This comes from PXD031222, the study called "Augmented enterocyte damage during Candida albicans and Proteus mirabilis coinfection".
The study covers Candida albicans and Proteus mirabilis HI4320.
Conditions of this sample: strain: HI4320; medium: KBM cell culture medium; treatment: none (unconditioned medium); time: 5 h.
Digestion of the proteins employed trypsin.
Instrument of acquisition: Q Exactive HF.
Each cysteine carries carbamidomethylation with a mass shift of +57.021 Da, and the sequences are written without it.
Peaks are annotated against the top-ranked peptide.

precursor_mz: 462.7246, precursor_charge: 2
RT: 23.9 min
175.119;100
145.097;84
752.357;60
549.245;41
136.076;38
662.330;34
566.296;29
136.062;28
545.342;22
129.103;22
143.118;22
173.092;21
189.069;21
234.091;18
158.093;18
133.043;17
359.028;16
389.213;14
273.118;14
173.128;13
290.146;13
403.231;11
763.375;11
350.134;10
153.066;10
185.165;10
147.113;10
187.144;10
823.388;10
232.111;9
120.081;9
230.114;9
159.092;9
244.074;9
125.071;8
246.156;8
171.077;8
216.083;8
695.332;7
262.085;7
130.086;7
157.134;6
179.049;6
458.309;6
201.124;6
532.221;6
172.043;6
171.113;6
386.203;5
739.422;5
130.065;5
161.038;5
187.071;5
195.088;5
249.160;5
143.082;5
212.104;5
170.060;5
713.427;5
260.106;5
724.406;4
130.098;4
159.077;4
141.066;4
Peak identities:
- 175.119: y1 +R
- 290.146: y2 +D
- 403.231: y3 +L
- 566.296: y4 +Y
- 695.332: y5 +E
- 752.357: y6 +G
- 823.388: y7 +A
- 173.092: b2 +TA
- 230.114: b3 +G
- 158.093: y1-NH3
- 273.118: y2-NH3
- 386.203: y3-NH3
- 212.104: b3-H2O
- 145.097: a2
- 159.077: int. GE-CO
- 187.071: int. GE
- 350.134: int. GEY
- 136.076: imm. Y
Potential peptides:
#1 TAGEYLDR (0.99)
Formula: C39H61N11O15 | Calculated monoisotopic mass: 923.4349 Da | Taxon: Proteus mirabilis
Apparently also in the isolation window: CTLCVDR/2 at m/z 462.21, with b2 262.085, y3 389.213, y4 549.245, y5 662.330, y6 763.375